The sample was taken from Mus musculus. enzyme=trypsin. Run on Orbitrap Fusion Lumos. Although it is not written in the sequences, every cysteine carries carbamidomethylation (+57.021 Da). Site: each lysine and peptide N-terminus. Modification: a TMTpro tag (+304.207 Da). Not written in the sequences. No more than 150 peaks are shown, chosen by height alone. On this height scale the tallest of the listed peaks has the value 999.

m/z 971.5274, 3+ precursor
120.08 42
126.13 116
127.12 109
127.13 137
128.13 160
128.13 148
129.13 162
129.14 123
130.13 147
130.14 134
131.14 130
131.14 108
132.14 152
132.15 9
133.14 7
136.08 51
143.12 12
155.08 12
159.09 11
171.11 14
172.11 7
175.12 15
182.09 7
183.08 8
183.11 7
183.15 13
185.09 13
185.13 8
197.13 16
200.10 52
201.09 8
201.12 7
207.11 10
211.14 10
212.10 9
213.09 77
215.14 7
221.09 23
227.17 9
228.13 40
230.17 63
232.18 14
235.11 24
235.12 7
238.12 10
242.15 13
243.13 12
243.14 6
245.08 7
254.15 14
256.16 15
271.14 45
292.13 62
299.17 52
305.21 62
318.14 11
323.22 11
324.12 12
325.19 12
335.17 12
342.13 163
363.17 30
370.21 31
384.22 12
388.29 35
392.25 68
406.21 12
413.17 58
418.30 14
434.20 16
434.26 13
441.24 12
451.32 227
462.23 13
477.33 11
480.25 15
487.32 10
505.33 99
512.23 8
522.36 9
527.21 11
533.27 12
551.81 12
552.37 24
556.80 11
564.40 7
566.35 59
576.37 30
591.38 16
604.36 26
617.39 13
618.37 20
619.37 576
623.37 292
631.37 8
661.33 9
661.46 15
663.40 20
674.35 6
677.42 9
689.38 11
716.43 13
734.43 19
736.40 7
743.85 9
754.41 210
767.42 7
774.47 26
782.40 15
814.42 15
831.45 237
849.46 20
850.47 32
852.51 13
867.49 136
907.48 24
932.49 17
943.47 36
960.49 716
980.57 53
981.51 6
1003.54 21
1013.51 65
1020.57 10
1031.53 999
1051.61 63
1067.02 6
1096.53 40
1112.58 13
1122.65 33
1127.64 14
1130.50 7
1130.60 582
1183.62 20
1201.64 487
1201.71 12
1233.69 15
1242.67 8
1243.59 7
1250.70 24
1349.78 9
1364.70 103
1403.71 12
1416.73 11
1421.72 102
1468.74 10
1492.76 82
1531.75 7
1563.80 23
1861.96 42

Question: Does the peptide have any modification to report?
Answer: No, none.

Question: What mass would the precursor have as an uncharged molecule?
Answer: 2911.560 Da, where the mass equals 3 times (m/z − 1.00728).

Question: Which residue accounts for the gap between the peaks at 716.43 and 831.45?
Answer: The gap amounts to 115.02; the matching residue is aspartate (D) at residue mass 115.03.

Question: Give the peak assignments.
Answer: y1 = 451.32, y2 = 566.35, y3 = 623.37, y4 = 754.41, y5 = 867.49, y6 = 980.57, y7 = 1051.61, y8 = 1122.65, y9 = 1250.70, y10 = 1349.78, b1 = 392.25, b2 = 505.33, b3 = 619.37, b4 = 716.43, b5 = 831.45, b6 = 960.49, b7 = 1031.53, b8 = 1130.60, b9 = 1201.64, b10 = 1364.70, b11 = 1421.72, b12 = 1492.76, b13 = 1563.80, b16 = 1861.96, y4-H2O = 736.40, y5-NH3 = 850.47, b2-H2O = 487.32, b5-NH3 = 814.42, b6-NH3 = 943.47, b7-H2O = 1013.51, b8-H2O = 1112.58, b9-H2O = 1183.62, b11-H2O = 1403.71, a2 = 477.33, a3 = 591.38, a6 = 932.49, a7 = 1003.54, int. AV-CO = 143.12, int. AV = 171.11, int. QA-CO = 172.11, int. EA-H2O = 183.08, int. PD-CO = 185.09, int. AI = 185.13, int. QA = 200.10, int. EA = 201.09, int. AY-CO = 207.11, int. NP = 212.10, int. PD = 213.09, int. YG = 221.09, int. IL = 227.17, int. IN = 228.13, int. AY = 235.11, int. AVA = 242.15, int. DE = 245.08, int. AAI = 256.16, int. QAA = 271.14, int. AYG = 292.13, int. AVQ = 299.17, int. PDE-H2O = 324.12, int. INP = 325.19, int. PDE = 342.13, int. AYGA = 363.17, int. AAVQ = 370.21, int. QAAI = 384.22, int. PDEA = 413.17, int. PDEAV = 512.23, immonium Y = 136.08, tag ion = 305.21, reporter = 126.13, reporter = 127.12, reporter = 127.13, reporter = 128.13, reporter = 128.13, reporter = 129.13, reporter = 129.14, reporter = 130.13, reporter = 130.14, reporter = 131.14, reporter = 131.14, reporter = 132.14, reporter = 132.15, reporter = 133.14

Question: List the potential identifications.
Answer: SINPDEAVAYGAAVQAAILMGDK
Chance of being right: 99%

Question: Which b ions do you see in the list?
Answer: b1, b2, b3, b4, b5, b6, b7, b8, b9, b10, b11, b12, b13 and b16.

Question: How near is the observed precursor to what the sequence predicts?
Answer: The computed m/z is 971.5276; the error is therefore -0.2 ppm.

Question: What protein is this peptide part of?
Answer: Heat shock 70 kDa protein 1-like (Hspa1l, P16627), residues 364 to 386; the same sequence is also encoded elsewhere (other genes: 6).

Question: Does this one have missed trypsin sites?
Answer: None were missed.